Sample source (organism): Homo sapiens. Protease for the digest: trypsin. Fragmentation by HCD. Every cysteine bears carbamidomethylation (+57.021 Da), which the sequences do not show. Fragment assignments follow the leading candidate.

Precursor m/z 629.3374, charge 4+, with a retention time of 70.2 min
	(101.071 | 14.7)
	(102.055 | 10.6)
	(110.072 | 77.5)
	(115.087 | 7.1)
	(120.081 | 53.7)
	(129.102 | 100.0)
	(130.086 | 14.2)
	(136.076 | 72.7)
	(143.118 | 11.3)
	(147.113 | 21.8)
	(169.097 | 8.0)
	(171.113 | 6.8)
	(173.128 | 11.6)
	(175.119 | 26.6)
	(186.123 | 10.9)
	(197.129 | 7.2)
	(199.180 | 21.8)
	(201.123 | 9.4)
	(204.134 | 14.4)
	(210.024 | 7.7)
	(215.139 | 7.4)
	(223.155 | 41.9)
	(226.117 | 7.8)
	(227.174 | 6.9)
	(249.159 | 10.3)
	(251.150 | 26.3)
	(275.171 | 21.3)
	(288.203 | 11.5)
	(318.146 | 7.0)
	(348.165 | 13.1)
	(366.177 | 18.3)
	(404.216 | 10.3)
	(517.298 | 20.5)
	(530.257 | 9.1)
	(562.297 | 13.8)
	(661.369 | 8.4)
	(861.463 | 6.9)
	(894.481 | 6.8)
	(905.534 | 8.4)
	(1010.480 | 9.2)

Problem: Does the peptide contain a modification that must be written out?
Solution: No reportable modification.

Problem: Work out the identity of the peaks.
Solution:
147.113: y1 +K
204.134: y2 +G
275.171: y3 +A
404.216: y4 +E
517.298: y5 +L
251.150: b2 +HI
366.177: b3 +D
562.297: b5 +PV
661.369: b6 +V
129.102: y1-H2O
130.086: y1-NH3
186.123: y2-H2O
348.165: b3-H2O
223.155: a2
197.129: internal-PV
199.180: internal-IL-CO
227.174: internal-IL
102.055: imm. E
110.072: imm. H
136.076: imm. Y

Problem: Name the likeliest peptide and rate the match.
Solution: HIDPVVLKHCHAAAATYILEAGK
Match probability: 0.99

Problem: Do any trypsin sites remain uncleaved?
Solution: Missed cleavage count: 1; located after K8.

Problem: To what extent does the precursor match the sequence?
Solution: Compared with the calculated m/z (629.3376), the error amounts to -0.3 ppm.

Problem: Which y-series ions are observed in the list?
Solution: y1, y2, y3, y4 and y5.

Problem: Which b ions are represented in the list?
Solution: b2, b3, b5 and b6.